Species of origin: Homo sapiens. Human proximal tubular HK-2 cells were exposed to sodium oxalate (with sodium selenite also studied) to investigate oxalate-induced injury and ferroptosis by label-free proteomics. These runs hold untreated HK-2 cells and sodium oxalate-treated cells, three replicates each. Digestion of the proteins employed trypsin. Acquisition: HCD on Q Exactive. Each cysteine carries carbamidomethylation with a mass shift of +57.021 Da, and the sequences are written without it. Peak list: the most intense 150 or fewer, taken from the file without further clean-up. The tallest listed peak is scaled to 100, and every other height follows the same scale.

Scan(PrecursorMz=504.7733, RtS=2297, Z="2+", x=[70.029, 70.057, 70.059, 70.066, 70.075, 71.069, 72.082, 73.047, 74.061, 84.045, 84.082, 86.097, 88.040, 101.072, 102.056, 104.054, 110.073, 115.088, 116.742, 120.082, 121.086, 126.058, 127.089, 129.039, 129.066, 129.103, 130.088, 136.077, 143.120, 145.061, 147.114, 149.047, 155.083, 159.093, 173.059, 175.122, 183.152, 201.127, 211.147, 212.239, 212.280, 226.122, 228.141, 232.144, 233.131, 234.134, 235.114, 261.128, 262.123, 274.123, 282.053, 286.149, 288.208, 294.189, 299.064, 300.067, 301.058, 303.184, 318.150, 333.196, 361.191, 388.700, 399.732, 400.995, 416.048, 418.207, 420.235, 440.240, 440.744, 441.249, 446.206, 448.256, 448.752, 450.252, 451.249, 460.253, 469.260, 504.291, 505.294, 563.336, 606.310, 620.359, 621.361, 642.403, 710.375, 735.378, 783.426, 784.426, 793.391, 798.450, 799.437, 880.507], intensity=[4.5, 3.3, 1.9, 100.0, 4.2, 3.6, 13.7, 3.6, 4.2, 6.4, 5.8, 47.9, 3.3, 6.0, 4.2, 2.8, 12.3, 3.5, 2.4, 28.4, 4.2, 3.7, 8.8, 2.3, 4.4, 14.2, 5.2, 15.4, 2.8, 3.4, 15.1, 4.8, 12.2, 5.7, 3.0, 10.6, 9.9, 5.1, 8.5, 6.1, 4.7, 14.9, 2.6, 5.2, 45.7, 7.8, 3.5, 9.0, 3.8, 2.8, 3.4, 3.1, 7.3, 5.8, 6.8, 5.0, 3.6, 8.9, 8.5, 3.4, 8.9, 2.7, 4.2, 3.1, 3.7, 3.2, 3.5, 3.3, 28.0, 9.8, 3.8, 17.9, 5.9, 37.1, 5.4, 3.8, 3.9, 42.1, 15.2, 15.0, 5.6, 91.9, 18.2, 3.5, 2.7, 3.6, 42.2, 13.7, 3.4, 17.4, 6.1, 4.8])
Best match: AGPYGIFAGR
Confidence in the match: 0.99
Modified residues: none
Mass error: +13.1 ppm
Intensity explained: 61%
Backbone bonds with an ion: 9 of 9
From protein: Membrane-associated progesterone receptor component 2 (PGRMC2, O15173)
Specificity: one end was not made by the enzyme
Residues the ladder does not order: none
Peak assignments:
| m/z | ion |
|---|---|
| 70.066 | P immonium |
| 71.069 | P immonium 13C |
| 86.097 | L/I immonium |
| 101.072 | a2+ |
| 120.082 | F immonium |
| 121.086 | F immonium 13C |
| 127.089 | internal GP-CO |
| 129.066 | b2+ |
| 136.077 | Y immonium |
| 155.083 | internal GP |
| 175.122 | y1+ |
| 226.122 | b3+ |
| 232.144 | y2+ |
| 233.131 | internal PY-CO |
| 234.134 | internal PY-CO 13C |
| 261.128 | internal PY |
| 303.184 | y3+ |
| 318.150 | internal GPY |
| 440.744 | y8++ |
| 441.249 | y8++ 13C |
| 446.206 | b5+ |
| 450.252 | y4+ |
| 469.260 | y9++ |
| 563.336 | y5+ |
| 620.359 | y6+ |
| 621.361 | y6+ 13C |
| 783.426 | y7+ |
| 784.426 | y7+ 13C |